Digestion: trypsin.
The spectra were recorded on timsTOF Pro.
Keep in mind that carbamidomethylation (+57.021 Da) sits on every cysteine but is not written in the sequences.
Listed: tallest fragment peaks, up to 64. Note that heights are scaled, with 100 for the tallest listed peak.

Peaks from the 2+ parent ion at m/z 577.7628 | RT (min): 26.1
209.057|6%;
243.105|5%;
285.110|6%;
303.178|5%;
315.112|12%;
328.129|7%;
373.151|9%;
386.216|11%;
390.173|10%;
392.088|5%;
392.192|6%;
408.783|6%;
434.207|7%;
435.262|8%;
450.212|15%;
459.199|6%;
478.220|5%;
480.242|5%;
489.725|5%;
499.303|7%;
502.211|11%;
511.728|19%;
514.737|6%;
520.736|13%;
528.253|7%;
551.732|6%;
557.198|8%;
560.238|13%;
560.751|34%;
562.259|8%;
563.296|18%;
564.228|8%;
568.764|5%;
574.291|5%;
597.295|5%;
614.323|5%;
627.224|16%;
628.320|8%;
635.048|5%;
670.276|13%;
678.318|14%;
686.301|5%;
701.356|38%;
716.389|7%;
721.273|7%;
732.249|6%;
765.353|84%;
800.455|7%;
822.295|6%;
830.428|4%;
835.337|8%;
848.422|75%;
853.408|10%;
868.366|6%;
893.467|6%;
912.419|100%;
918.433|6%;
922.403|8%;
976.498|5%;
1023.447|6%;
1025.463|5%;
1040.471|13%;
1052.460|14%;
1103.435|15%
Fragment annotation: [(243.11, "b2"), (303.18, "y2"), (373.15, "b3-NH3"), (390.17, "b3"), (450.21, "y3"), (459.20, "b4-H2O"), (511.73, "y8-H2O++"), (520.74, "y8++"), (563.30, "y4"), (568.76, "prec-H2O++"), (614.32, "y5-CH4SO"), (678.32, "y5"), (701.36, "y6-CH4SO"), (765.35, "y6"), (835.34, "b7-NH3"), (848.42, "y7-CH4SO"), (912.42, "y7"), (1023.45, "y8-NH3"), (1040.47, "y8")]
Possible peptides:
1. NQFSDLM(ox)QR [very high]
PTMs: oxidation on M7
Molecular formula: C47H75N15O17S
Calculated monoisotopic mass: 1153.5186 Da
Error: -6.5 ppm
Cleavages seen: 7 of 8
Stretches of unproven order: Q8-R9